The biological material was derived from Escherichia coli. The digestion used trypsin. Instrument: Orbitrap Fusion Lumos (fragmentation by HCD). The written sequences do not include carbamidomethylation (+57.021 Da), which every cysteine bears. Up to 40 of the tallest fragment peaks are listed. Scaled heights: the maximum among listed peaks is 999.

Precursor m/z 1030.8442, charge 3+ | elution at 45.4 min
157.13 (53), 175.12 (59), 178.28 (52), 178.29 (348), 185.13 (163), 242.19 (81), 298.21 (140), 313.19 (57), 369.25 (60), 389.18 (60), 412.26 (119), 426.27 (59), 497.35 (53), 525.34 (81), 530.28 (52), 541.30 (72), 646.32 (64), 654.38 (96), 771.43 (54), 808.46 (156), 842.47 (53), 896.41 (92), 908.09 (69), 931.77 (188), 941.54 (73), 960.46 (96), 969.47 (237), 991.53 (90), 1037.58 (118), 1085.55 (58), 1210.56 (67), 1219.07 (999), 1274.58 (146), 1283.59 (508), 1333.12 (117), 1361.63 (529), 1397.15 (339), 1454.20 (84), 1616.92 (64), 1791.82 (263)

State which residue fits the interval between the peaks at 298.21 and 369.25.
The step is 71.04; alanine (A) has residue mass 71.04 and matches it.

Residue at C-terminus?
R (arginine).

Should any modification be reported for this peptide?
Negative.

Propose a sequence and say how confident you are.
LAIAGVEPYQEKPGEEYMNEAQLAHFR (99%)

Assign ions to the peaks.
y20++ = 1219.07, y23++ = 1361.63, y21++ = 1283.59, y24++ = 1397.15, y15 = 1791.82, y25+++ = 969.47, y24+++ = 931.77, b2 = 185.13, y21-H2O++ = 1274.58, b3 = 298.21, y22++ = 1333.12, y16++ = 960.46, b7 = 654.38, y15++ = 896.41, b6 = 525.34, y20-NH3++ = 1210.56, internal PYQEK = 646.32, internal PYQ = 389.18, b4 = 369.25, b5 = 426.27, y1 = 175.12, y9 = 1085.55, internal AQL = 313.19, y6 = 771.43, y7 = 842.47, a6 = 497.35, a2 = 157.13, y4 = 530.28